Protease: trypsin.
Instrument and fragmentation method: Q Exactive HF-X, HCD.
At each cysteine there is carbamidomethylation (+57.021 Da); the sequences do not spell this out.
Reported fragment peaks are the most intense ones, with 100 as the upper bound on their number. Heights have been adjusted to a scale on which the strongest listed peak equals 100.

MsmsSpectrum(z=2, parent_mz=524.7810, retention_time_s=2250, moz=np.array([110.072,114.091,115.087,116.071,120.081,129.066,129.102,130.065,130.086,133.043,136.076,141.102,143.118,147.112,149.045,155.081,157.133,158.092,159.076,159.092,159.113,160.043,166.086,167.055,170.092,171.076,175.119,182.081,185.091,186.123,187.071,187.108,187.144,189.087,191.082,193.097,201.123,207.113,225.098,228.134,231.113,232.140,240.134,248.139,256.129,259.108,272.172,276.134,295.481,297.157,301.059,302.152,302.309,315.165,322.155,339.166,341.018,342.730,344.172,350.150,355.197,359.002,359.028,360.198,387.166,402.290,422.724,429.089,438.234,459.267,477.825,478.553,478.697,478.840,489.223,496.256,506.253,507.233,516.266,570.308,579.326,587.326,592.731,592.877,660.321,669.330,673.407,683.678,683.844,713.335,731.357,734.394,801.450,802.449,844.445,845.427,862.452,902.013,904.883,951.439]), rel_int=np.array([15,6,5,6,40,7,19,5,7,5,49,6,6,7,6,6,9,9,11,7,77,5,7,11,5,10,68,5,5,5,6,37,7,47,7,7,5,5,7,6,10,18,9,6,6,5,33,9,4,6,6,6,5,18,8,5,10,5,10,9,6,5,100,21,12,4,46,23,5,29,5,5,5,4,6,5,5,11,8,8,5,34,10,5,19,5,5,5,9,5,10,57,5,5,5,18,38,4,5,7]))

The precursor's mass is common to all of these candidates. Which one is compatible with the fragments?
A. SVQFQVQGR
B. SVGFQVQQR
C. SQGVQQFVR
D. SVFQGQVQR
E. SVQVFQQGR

Option A. For the b and y ions, the match counts are 9 for A, 3 for B, 1 for C, 4 for D and 7 for E.

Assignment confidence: almost certain, 99%
Interpreted peaks: {"175.119": "y1 +R", "232.140": "y2 +G", "360.198": "y3 +Q", "459.267": "y4 +V", "587.326": "y5 +Q", "734.394": "y6 +F", "862.452": "y7 +Q", "187.108": "b2 +SV", "315.165": "b3 +Q", "158.092": "y1-NH3", "845.427": "y7-NH3", "297.157": "b3-H2O", "159.113": "a2", "516.266": "precursor-NH3²⁺", "120.081": "Imm-F"}